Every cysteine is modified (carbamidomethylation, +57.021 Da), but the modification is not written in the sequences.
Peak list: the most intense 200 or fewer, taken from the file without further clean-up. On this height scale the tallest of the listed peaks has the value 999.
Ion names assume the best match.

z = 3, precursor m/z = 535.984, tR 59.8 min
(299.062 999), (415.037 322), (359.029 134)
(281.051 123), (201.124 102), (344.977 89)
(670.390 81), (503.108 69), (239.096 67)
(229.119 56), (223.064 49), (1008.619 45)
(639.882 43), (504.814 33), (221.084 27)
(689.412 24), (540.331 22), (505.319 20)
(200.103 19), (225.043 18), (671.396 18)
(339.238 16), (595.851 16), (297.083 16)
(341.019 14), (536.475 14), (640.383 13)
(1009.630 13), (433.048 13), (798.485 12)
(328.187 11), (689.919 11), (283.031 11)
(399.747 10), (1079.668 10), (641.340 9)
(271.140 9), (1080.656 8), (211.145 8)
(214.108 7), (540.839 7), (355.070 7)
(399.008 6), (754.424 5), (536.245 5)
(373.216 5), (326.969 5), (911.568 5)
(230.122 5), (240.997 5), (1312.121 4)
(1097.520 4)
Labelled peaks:
* 201.12 = a2
* 229.12 = b2
* 230.12 = b2 isotope
* 328.19 = b3
* 373.22 = y3
* 399.75 = y6++
* 504.81 = y8++
* 505.32 = y8++ isotope
* 540.33 = y9++
* 595.85 = y10-NH3++
* 639.88 = y11++
* 640.38 = y11++ isotope
* 670.39 = y5
* 671.40 = y5 isotope
* 689.41 = y12++
* 689.92 = y12++ isotope
* 798.49 = y6
* 911.57 = y7
* 1008.62 = y8
* 1009.63 = y8 isotope
* 1079.67 = y9
Top candidate: DLVAQAPLKPK[+72.0211]TPR
Conf.: 35%

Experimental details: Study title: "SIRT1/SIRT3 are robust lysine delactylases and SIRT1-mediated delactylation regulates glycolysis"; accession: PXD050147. Source organism: Homo sapiens. HepG2 cell lysates were digested in solution with trypsin. Peptides were enriched with pan anti-Kla or pan anti-Kac antibody beads in NETN buffer, eluted with 0.1% TFA, and analysed label-free on a Q Exactive HF. The sample: strain: HepG2; material: cells; health: hepatoblastoma; genotype: SIRT1 knockout; extract: lysine lactylation peptide enrichment (pan anti-Kla). The sample was digested using trypsin. Setup: Q Exactive HF, HCD.